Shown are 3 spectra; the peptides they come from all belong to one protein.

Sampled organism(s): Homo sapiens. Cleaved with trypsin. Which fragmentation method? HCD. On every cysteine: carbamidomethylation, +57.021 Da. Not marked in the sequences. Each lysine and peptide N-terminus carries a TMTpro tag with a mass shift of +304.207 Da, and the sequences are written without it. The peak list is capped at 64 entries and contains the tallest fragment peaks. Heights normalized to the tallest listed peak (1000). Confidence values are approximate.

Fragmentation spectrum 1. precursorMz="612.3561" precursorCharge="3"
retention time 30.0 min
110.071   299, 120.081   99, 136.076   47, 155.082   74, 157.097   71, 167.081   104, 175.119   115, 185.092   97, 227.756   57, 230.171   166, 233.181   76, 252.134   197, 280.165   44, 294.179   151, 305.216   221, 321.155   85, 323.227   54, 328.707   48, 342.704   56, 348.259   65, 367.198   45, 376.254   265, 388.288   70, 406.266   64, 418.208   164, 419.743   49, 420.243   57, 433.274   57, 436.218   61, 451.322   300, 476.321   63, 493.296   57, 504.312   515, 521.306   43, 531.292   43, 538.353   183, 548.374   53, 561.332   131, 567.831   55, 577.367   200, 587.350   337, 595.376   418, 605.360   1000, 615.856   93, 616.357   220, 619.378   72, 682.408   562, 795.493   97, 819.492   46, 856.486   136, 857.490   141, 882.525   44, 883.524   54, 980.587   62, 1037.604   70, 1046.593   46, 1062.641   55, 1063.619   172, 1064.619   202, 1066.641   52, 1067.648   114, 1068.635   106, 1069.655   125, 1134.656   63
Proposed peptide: AQTPPGPSLSGSK
Estimated probability: 0.99
Other candidates: none
Fragment annotation:
int(PG): 155.08
int(PS-28): 157.10
int(PS-18): 167.08
int(PS): 185.09
int(PPG): 252.13
intact tag: 305.22
a1: 348.26
b1: 376.25
int(PPGPS): 436.22
y1: 451.32
a2: 476.32
b2: 504.31
y2: 538.35
a3: 577.37
b3-18: 587.35
y3: 595.38
b3: 605.36
y10^2: 615.86
y4: 682.41
y5: 795.49
b6: 856.49
b6 13C: 857.49
y6: 882.53

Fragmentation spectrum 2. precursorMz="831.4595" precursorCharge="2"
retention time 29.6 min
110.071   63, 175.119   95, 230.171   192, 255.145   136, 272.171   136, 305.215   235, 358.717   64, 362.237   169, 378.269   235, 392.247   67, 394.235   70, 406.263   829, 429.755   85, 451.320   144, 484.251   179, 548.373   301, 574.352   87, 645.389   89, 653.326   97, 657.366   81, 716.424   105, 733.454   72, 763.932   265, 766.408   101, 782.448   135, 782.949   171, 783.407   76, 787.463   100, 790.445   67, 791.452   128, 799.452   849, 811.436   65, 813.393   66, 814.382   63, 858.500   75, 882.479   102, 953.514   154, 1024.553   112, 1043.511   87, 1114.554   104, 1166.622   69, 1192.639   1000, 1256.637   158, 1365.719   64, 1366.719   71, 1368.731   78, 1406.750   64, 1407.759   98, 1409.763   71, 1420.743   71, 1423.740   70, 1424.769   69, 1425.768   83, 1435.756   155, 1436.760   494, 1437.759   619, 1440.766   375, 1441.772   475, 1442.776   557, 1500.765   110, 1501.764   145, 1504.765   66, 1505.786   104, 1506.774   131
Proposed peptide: TPAAAAAM[Oxidation]NLASPR
Estimated probability: 0.90
Other candidates: none
Fragment annotation:
y1: 175.12
y2-17: 255.15
y2: 272.17
intact tag: 305.22
a1: 378.27
b1: 406.26
b3: 574.35
b4: 645.39
y6: 657.37
b5: 716.42
b6: 787.46
precursor-64^2: 799.45
y8-64: 811.44
b7: 858.50
y9-64: 882.48
y10-64: 953.51
y11-64: 1024.55
y13-64: 1192.64
y13: 1256.64

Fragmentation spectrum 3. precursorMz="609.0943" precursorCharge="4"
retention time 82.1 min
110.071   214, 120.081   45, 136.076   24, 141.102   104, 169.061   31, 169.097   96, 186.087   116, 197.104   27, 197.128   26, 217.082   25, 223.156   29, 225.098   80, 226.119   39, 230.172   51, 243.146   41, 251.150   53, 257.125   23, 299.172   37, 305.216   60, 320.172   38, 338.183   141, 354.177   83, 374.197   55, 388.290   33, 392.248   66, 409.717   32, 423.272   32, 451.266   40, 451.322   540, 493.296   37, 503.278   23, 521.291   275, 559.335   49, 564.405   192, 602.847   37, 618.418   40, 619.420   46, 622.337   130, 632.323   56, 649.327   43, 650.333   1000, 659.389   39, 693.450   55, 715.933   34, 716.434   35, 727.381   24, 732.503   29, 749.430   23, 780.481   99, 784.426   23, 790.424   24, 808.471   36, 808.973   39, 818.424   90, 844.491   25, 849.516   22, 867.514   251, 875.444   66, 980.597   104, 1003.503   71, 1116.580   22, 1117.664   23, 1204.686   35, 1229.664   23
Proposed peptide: SEEPAGQILSHLSSELK
Estimated probability: 0.99
Other candidates: none
Fragment annotation:
imm H: 110.07
int(PA-28): 141.10
int(PA): 169.10
int(GQ): 186.09
int(SH-28): 197.10
int(SE): 217.08
int(HL-28): 223.16
int(SH): 225.10
int(PAG): 226.12
int(HL): 251.15
int(AGQ): 257.13
int(GQI): 299.17
intact tag: 305.22
int(LSH-18): 320.17
int(LSH): 338.18
int(PAGQ): 354.18
b1: 392.25
int(ILSH): 451.27
y1: 451.32
a2: 493.30
b2-18: 503.28
b2: 521.29
y7^2: 559.34
y2: 564.41
y8^2: 602.85
a3: 622.34
b3-18: 632.32
b3: 650.33
y9^2: 659.39
y3: 693.45
y10^2: 715.93
y10^2 13C: 716.43
b11^2: 727.38
y4: 780.48
a5: 790.42
y12^2: 808.47
y12^2 13C: 808.97
b5: 818.42
y5: 867.51
b6: 875.44
y6: 980.60
b7: 1003.50
b8: 1116.58
y7: 1117.66
y8: 1204.69
b9: 1229.66

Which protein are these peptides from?
Serine/arginine repetitive matrix protein 2 (SRRM2, Q9UQ35).